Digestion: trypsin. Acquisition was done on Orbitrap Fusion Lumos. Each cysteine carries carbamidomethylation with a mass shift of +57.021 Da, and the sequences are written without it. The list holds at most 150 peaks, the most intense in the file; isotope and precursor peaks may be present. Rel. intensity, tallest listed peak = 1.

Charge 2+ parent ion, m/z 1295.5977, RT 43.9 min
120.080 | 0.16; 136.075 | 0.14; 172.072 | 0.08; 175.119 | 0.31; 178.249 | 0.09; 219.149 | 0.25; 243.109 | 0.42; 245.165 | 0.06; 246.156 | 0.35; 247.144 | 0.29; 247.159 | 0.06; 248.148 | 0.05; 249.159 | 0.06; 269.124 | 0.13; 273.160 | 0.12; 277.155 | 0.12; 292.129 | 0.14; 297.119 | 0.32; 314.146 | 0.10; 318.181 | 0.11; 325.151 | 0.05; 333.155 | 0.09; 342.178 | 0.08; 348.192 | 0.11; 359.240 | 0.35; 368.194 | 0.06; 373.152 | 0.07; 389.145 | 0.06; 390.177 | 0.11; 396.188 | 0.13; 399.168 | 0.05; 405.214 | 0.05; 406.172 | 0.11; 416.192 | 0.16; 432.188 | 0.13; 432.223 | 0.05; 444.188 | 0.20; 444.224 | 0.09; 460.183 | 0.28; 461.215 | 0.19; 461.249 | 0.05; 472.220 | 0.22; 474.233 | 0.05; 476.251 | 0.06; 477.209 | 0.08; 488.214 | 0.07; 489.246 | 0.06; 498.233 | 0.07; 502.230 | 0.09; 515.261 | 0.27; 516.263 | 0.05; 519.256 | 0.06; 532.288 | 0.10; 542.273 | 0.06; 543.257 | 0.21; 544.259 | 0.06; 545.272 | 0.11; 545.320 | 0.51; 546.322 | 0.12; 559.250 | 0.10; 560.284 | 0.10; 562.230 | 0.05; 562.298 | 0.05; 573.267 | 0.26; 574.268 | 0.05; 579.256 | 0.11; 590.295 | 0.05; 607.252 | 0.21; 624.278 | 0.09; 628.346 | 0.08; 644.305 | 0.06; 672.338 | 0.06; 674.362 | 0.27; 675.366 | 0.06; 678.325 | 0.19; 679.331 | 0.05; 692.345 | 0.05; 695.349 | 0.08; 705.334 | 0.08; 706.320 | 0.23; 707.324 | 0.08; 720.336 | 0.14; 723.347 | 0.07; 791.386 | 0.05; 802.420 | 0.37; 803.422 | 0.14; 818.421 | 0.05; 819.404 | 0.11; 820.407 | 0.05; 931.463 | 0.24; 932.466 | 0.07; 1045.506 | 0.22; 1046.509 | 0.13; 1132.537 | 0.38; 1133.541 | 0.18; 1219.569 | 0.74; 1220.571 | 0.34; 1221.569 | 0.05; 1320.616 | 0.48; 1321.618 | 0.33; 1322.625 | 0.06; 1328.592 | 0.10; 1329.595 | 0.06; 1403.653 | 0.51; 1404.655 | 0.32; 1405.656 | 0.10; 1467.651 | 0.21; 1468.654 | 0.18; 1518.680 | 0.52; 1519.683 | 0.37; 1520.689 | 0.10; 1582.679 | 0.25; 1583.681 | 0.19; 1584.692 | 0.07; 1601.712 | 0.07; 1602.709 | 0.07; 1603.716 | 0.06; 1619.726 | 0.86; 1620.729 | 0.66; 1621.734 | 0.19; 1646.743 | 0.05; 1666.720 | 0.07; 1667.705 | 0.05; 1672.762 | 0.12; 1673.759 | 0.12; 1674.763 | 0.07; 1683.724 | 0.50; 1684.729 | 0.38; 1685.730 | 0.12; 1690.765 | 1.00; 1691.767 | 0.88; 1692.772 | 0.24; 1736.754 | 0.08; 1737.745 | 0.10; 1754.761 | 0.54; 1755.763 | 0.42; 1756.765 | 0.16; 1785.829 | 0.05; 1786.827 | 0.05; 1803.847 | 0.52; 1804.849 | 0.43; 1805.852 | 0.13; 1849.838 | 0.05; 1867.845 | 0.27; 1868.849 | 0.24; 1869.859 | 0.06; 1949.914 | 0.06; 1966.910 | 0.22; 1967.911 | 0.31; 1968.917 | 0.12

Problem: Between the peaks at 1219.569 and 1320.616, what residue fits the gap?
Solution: They sit 101.047 apart, and that matches threonine (T) (residue mass 101.048).

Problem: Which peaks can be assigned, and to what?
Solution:
1690.77 → y15-64
1691.77 → y15-64 isotope
1619.73 → y14-64
1219.57 → y10
1620.73 → y14-64 isotope
1754.76 → y15
1803.85 → y16-64
1518.68 → y13-64
545.32 → y4
1403.65 → y12-64
1683.72 → y14
1320.62 → y11
1804.85 → y16-64 isotope
243.11 → int(ANG)
1755.76 → y15 isotope
1684.73 → y14 isotope
1132.54 → y9
1519.68 → y13-64 isotope
802.42 → y6
359.24 → y3
246.16 → y2
1220.57 → y10 isotope
1321.62 → y11 isotope
1404.66 → y12-64 isotope
1967.91 → y17-64 isotope
175.12 → y1
247.14 → b2
674.36 → y5
1867.85 → y16
219.15 → a2
1582.68 → y13
1692.77 → y15-64 2nd isotope
1868.85 → y16 isotope
931.46 → y7
706.32 → b7-17
472.22 → b5-17
1966.91 → y17-64
1045.51 → y8
1467.65 → y12
543.26 → b6-17
444.19 → int(QEW)
1621.73 → y14-64 2nd isotope
1583.68 → y13 isotope
1133.54 → y9 isotope
1468.65 → y12 isotope
120.08 → imm. F
1756.77 → y15 2nd isotope
136.08 → imm. Y
292.13 → int(GAY)
803.42 → y6 isotope
1046.51 → y8 isotope
1805.85 → y16-64 2nd isotope
277.16 → int(YL)
1968.92 → y17-64 2nd isotope
1685.73 → y14 2nd isotope
546.32 → y4 isotope
406.17 → int(NGAY)
819.40 → b8-17
318.18 → b3
390.18 → int(FANG)
348.19 → int(AYL)
314.15 → int(ANGA)
532.29 → a6
1520.69 → y13-64 2nd isotope
1405.66 → y12-64 2nd isotope
560.28 → b6
1737.75 → y15-17
333.16 → int(FAN)
695.35 → a7
705.33 → b7-18
1736.75 → y15-18
172.07 → int(NG)
707.32 → b7-17 isotope
932.47 → y7 isotope
723.35 → b7
1584.69 → y13 2nd isotope
1869.86 → y16 2nd isotope
544.26 → b6-17 isotope
247.16 → y2 isotope
489.25 → b5
675.37 → y5 isotope
249.16 → int(YL-28)
542.27 → b6-18
1322.63 → y11 2nd isotope
405.21 → int(GAYL)
461.25 → a5
1221.57 → y10 2nd isotope
248.15 → b2 isotope
1849.84 → y16-18
820.41 → b8-17 isotope
432.22 → b4
818.42 → b8-18

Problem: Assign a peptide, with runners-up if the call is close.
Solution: VFANGAYLATDM[+15.9949]TSSNEQEWLAR
Confidence in the match: 99%

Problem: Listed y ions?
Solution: y1, y2, y3, y4, y5, y6, y7, y8, y9, y10, y11, y12, y13, y14, y15 and y16.

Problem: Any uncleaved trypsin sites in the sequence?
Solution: Zero.